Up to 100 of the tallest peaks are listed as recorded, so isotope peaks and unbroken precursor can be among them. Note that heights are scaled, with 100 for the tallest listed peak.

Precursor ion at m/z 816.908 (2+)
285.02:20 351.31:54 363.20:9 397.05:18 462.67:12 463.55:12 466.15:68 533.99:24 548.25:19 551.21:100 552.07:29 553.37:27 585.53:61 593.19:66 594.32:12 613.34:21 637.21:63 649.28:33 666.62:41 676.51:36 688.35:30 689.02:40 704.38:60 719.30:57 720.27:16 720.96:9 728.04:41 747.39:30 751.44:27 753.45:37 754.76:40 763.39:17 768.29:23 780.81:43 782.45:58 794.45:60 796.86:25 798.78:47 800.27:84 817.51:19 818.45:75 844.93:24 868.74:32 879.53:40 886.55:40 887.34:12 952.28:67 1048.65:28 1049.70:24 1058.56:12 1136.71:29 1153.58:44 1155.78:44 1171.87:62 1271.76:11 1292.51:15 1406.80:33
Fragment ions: y4 = 462.67, y7 = 719.30, y10 = 1048.65, y13 = 1406.80, b5 = 585.53, b11 = 1171.87, y7 isotope = 720.27, y10 isotope = 1049.70
Possible identities:
  ILNEDESLSVAGETR (very likely)
Mods: none
Monoisotopic mass: 1631.8002 Da
Intensity explained: 14%
Bond coverage: 4 of 14
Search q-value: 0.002
Taxon: Bacillus subtilis
Measured neutral mass: 1631.801 Da
Residues the ladder does not order: N3-D5, E6-L8, S9-A11, G12-R15

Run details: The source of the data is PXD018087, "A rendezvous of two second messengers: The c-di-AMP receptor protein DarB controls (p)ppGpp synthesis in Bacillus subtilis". Biological source: Bacillus subtilis subsp. subtilis str. 168. Pull-down eluates separated by SDS-PAGE; gel bands in-gel trypsin digested, C18 StageTip cleanup; nano-RSLC on Acclaim PepMap C18 50 cm column; Q Exactive HF or LTQ Orbitrap Velos, data-dependent top10 HCD. The protein sample was treated with trypsin for digestion. Dissociation method: CID. The fragment scans are low resolution (about ±0.5 m/z).